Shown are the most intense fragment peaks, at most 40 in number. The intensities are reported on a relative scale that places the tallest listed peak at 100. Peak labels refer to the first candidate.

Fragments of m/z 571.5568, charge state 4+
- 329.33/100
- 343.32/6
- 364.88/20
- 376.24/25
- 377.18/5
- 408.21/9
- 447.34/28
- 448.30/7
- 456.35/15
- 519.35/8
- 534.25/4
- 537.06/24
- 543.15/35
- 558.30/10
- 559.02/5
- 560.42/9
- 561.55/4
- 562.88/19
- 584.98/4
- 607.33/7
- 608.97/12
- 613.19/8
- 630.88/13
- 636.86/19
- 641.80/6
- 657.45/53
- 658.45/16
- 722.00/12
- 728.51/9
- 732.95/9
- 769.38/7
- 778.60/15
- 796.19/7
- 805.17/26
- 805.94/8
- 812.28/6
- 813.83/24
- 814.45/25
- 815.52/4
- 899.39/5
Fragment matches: y4²⁺ or b4²⁺ 329.33, b1 343.32, y5²⁺ or b5²⁺ 364.88, y1 376.24, y1 13C 377.18, y2 447.34, y2 13C 448.30, b2 456.35, b8²⁺ 534.25, y8²⁺ 558.30, y3 560.42, y3 13C 561.55, b9²⁺ 584.98, y9²⁺ 608.97, b10²⁺ 641.80, y4 or b4 657.45, b11²⁺ 722.00, y5 or b5 728.51, y12²⁺ or b12²⁺ 778.60, y13²⁺ or b13²⁺ 813.83, b6 815.52
Proposed sequence: (tmt)-IISNASC(triox)TTNC(cam)LAPLAK(tmt) [0.85]
Calculated monoisotopic mass: 2282.2016 Da
Precursor mass error: -1.5 ppm
Matched intensity: 59%
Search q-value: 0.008
Taxon: Homo sapiens
Neutral mass: 2282.198 Da

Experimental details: The sample was prepared from Homo sapiens. Sample details: fraction: 17. The proteins had been digested by trypsin. The peptide ions were fragmented by CID; the mass spectrometer was Orbitrap Fusion Lumos. Fragment masses are of low resolution, good to about 0.5 m/z.